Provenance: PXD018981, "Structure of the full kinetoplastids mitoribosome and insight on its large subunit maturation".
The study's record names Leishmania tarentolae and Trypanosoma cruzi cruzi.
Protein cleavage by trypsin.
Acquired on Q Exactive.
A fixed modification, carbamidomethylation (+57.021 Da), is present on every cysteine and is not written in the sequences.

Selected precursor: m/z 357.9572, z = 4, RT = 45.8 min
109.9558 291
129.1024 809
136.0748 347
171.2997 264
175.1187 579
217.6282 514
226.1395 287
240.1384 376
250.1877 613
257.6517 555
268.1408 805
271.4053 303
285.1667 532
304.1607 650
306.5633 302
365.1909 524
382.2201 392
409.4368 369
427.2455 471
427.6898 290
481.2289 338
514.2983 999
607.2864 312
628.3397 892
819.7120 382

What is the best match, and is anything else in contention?
QRPPPPKNPLER
P(correct): 99%
Close rivals: none close

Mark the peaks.
514.30 y4+ | 628.34 y5+ | 268.14 b2-NH3+ | 304.16 y2+ | 175.12 y1+ | 257.65 y4++ | 285.17 b2+ | 365.19 b3-NH3+ | 427.25 y7++ | 382.22 b3+ | 240.14 b4++

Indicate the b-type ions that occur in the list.
b2, b3 and b4.

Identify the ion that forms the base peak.
The ion y4+ accounts for m/z 514.2983: the last 4 residues (PLER), charge 1+.

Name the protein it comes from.
Large ribosomal subunit protein uL29m (ECC02_006586, A0A7J6Y124, Trypanosoma cruzi), residues 354 to 365; it is shared, with other genes numbering 3.

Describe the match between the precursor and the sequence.
Error in ppm: 0.0 (calculated m/z 357.9572).